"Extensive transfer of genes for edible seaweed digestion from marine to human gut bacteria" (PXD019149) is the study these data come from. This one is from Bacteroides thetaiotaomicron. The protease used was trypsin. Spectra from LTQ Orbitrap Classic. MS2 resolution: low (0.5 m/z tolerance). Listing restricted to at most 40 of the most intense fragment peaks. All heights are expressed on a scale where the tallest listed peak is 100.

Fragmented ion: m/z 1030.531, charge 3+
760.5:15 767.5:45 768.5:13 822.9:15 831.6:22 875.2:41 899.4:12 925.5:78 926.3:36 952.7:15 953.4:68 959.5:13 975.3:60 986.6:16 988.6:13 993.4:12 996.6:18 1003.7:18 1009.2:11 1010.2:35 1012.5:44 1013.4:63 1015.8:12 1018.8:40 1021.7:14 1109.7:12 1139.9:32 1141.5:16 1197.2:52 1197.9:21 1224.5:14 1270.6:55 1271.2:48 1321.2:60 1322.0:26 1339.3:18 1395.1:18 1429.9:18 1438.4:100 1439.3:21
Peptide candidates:
#1 ITSFTFDSELVTSQPVIDEENKTITFK	90%
Modifications: none; Calculated mass: 3088.5492 Da; Bonds covered: 14 of 26; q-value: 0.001
Fragment annotation:
1109.7,y9
1224.5,y10
767.5,y13(2+)
831.6,y14(2+)
875.2,y15(2+)
925.5,y16(2+)
975.3,y17(2+)
1139.9,y20(2+)
1197.2,y21(2+)
1270.6,y22(2+)
1321.2,y23(2+)
1395.1,y24(2+)
1438.4,y25(2+)
959.5,y25(3+)
899.4,b8
1141.5,b10
1339.3,b24-H2O(2+)